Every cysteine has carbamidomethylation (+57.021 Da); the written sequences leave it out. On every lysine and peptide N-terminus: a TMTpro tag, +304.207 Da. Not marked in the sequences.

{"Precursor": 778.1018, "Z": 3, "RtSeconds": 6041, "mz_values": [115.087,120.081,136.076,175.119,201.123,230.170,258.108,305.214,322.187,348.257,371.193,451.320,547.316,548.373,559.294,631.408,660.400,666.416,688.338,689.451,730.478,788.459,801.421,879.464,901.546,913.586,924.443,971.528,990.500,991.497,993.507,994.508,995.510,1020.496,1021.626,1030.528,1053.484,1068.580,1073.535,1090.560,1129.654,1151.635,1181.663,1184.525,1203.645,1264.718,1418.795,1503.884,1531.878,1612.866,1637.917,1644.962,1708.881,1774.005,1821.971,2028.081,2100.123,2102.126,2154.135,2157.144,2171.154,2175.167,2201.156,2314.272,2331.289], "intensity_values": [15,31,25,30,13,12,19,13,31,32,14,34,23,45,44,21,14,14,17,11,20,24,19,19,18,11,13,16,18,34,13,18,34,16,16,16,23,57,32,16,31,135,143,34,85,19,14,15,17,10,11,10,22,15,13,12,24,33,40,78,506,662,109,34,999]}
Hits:
1. GANIQLLDLPGIIEGAAQGR + a sodium ion in place of a proton (+21.982 Da) (site open) (90%)
Protein match: Developmentally-regulated GTP-binding protein 2 (Drg2, A6HF46)
Explained peaks:
y1: 175.12
tag ion: 305.21
b3: 547.32
y6: 559.29
b4: 660.40
y7: 688.34
b5: 788.46
y8: 801.42
b6: 901.55
y10: 971.53
y11: 1068.58
b8: 1151.64
y12: 1181.66
b9: 1264.72
b11: 1418.80
a12: 1503.88
b12: 1531.88
b13: 1644.96
b14: 1774.01

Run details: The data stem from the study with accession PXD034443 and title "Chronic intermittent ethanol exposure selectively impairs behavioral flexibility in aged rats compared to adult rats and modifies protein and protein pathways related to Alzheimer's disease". Taxon: Rattus norvegicus. The sample was digested using trypsin. The mass spectrometer was Q Exactive HF.